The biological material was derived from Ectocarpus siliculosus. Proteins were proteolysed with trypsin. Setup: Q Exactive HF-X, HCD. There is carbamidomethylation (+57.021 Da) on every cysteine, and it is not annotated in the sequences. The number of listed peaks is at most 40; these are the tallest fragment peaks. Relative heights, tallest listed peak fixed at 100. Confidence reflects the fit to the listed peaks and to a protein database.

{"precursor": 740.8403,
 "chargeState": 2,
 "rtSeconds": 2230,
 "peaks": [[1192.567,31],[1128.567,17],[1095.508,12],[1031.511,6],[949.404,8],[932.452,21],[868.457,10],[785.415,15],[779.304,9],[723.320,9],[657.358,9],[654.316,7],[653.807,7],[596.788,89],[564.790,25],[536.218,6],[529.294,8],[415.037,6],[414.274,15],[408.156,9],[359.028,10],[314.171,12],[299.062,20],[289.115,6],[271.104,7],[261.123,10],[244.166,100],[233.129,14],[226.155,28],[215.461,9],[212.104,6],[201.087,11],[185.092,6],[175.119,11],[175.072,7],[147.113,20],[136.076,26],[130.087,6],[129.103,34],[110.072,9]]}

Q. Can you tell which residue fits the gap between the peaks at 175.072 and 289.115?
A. The gap comes to 114.043. The residue that fits is asparagine (N), residue mass 114.043.

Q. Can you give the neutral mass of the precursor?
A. Evaluating 2 × (m/z − 1.00728) gives 1479.666 Da.

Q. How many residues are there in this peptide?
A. Peptide length = 13 residues.

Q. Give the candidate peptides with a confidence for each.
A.
- SSNPYM[Oxidation]QQDGLPK, 99%

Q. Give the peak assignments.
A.
mz,ion
147.11,y1 +K
244.17,y2 +P
414.27,y4 +GL
529.29,y5 +D
657.36,y6 +Q
785.42,y7 +Q
932.45,y8 +M[Oxidation]
1095.51,y9 +Y
1192.57,y10 +P
596.79,y10^2
653.81,y11^2 +N
175.07,b2 +SS
289.12,b3 +N
129.10,y1-H2O
130.09,y1-NH3
226.16,y2-H2O
868.46,y8-CH4SO
1031.51,y9-CH4SO
1128.57,y10-CH4SO
564.79,y10-CH4SO^2
271.10,b3-H2O
212.10,internal-NP
233.13,internal-PY-CO
261.12,internal-PY
536.22,internal-PYM[Oxidation]Q
779.30,internal-PYM[Oxidation]QQD
136.08,imm Y